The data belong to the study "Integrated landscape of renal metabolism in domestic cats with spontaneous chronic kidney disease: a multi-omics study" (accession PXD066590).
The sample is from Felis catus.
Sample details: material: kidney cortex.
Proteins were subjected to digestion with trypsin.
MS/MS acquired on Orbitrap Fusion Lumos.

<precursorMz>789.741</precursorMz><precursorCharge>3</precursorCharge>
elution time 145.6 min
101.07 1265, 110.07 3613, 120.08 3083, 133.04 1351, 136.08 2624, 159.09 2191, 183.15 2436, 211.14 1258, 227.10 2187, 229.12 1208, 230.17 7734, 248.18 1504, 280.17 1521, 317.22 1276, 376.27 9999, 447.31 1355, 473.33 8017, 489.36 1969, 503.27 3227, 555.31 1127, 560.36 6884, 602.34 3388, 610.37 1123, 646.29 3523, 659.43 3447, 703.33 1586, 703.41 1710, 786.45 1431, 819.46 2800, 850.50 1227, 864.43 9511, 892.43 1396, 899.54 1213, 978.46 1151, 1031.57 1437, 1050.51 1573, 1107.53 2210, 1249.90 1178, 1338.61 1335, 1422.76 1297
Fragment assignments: 376.27 is y1; 473.33 is y2; 560.36 is y3; 659.43 is y4; 819.46 is y5; 503.27 is b3; 602.34 is b4; 864.43 is b6; 1050.51 is b7; 1107.53 is b8; 1338.61 is b11; 183.15 is int(PL-CO); 211.14 is int(PL); 120.08 is imm F; 133.04 is imm C(cam); 159.09 is imm W; 230.17 is tag ion
Candidate: [+229.1629]-ASDVFDWGSSGPLC[+57.0215]VSPK[+229.1629]
Confidence in the match: 0.99
Formula: C100[13C]8H165N23[15N]2O32S
Matched intensity: 65%
Cleavages seen: 11 of 17
From protein: CD93 molecule (CD93, A0ABI7VVP1)
Position in protein: 241-258